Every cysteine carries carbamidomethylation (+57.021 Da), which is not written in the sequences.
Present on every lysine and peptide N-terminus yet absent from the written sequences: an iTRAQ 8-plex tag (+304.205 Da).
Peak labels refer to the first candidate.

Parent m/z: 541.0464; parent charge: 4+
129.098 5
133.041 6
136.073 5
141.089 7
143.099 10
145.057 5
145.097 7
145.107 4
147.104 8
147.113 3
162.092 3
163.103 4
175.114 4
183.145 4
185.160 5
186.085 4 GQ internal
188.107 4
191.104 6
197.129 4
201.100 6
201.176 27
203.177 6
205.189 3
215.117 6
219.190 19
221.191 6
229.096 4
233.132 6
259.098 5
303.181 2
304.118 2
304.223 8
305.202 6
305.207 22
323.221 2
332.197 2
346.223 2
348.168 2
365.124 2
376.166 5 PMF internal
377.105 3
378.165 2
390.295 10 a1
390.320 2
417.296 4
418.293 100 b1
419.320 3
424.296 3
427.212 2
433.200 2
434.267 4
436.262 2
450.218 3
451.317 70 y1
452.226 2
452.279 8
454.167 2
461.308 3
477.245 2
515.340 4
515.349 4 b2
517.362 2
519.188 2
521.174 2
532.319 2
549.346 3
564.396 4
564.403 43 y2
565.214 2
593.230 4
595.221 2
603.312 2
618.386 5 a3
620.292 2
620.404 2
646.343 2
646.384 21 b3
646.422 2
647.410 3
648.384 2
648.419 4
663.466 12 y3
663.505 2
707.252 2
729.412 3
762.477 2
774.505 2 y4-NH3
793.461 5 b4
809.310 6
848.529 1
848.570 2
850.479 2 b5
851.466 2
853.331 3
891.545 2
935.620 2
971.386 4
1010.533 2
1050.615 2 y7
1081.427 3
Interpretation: LPMFGCTDSGQVIK [almost certain]
Calculated monoisotopic mass: 2160.1533 Da
Mass error: +1.5 ppm
Source protein: Ribulose bisphosphate carboxylase small subunit (rbcS, A0A075M506)
Location: 123-136
Protein's organism: Arachis hypogaea
Precursor neutral mass: 2160.156 Da
Stretches of unproven order: C6-T7, D8-Q11

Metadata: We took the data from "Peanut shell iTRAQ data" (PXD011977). Organism(s): Arachis hypogaea. Sample conditions: run type: fraction series; material: shell; extract: high-pH reversed-phase peptide fraction; itraq channels: mixed treatment conditions. Digestion of the proteins employed trypsin. Acquired on TripleTOF 5600.